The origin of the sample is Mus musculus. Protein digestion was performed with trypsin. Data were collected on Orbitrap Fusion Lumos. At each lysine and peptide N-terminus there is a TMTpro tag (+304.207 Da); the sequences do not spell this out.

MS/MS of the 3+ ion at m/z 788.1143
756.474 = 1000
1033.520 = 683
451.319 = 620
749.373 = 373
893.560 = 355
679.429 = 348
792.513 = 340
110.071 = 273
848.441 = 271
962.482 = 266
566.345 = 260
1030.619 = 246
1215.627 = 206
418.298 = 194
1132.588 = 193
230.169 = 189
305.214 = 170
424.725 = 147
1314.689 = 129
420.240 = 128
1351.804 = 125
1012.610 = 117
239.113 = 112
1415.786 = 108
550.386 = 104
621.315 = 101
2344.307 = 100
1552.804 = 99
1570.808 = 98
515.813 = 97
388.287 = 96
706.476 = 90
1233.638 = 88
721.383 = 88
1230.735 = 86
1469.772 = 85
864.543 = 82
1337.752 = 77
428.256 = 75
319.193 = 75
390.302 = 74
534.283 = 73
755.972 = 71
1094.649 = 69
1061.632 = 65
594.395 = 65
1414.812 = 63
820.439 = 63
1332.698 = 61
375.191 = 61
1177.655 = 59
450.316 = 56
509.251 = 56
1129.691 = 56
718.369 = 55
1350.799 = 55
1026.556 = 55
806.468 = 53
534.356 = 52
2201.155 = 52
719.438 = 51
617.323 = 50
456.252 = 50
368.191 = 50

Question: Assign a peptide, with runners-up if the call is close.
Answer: {"DNSQVNAVTVHTLLDK": "99%"}

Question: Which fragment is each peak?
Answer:
imm(H)	110.071
internal HT	239.113
tag ion	305.214
b1	420.240
y1	451.319
y6²⁺	515.813
b2	534.283
y2	566.345
b3	621.315
y3	679.429
a4	721.383
b4	749.373
y4	792.513
b5	848.441
y5	893.560
b6	962.482
y6-H2O	1012.610
y6	1030.619
b7	1033.520
y7	1129.691
b8	1132.588
b9-H2O	1215.627
y8	1230.735
b9	1233.638
b10-H2O	1314.689
b10	1332.698
b11	1469.772
b12-H2O	1552.804
b12	1570.808

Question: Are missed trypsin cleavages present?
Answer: No, none.

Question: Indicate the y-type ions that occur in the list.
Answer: y1, y2, y3, y4, y5, y6, y7 and y8.